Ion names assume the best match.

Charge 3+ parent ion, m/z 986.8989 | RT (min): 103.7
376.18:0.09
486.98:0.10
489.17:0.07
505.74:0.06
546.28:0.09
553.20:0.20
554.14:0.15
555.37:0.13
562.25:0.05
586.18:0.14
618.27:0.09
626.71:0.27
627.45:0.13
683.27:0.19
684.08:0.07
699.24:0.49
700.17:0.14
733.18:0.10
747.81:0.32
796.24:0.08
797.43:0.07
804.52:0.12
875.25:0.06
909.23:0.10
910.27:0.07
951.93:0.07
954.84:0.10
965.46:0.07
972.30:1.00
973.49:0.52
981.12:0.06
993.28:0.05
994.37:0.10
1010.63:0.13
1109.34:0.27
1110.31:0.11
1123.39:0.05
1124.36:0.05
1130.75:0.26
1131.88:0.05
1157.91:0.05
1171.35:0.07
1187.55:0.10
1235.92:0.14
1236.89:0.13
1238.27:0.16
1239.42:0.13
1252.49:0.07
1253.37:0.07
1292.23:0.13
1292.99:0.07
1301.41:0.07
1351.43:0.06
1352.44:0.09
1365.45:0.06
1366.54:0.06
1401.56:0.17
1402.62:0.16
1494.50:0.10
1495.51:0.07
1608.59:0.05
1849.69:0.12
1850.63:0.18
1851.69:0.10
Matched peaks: 376.18 [y1] | 489.17 [y2] | 618.27 [y3] | 875.25 [y5] | 972.30 [y6] | 1109.34 [y7] | 1238.27 [y8] | 1351.43 [y9] | 733.18 [y10^2+] | 1130.75 [y17^2+] | 1187.55 [y18^2+] | 1301.41 [y20^2+] | 486.98 [b2] | 586.18 [b3] | 699.24 [b4] | 796.24 [b5] | 909.23 [b6] | 1010.63 [b7] | 505.74 [b7^2+] | 1123.39 [b8] | 562.25 [b8^2+] | 1252.49 [b9] | 626.71 [b9^2+] | 1365.45 [b10] | 683.27 [b10^2+] | 1494.50 [b11] | 747.81 [b11^2+] | 804.52 [b12^2+] | 1849.69 [b14] | 994.37 [b15^2+] | 1171.35 [b18^2+] | 1235.92 [b19^2+] | 993.28 [b7-NH3] | 1292.23 [b20^2+ or y20-H2O^2+] | 700.17 [b4 iso1] | 910.27 [b6 iso1] | 973.49 [y6 iso1] | 1110.31 [y7 iso1] | 1239.42 [y8 iso1] | 1253.37 [b9 iso1] | 1366.54 [b10 iso1] | 1495.51 [b11 iso1]
Putative peptide: (+229.16)-QEVLPLTLELEILEHPQEELK(+229.16) [0.99]
Theoretical neutral mass: 2957.6731 Da; Cleavages seen: 19 of 20; Source protein: Eukaryotic translation initiation factor 4 gamma 3 (Eif4g3, Q80XI3); Residues: 375-395; Protein's organism: Mus musculus; Neutral mass: 2957.675 Da; Residues the ladder does not order: Q17-E18

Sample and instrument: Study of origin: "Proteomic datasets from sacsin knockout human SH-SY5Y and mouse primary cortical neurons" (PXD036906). The biological source of the sample is Mus musculus. Digestion was done with trypsin. Fragmented by CID. Fragment masses are of low resolution, good to about 0.5 m/z.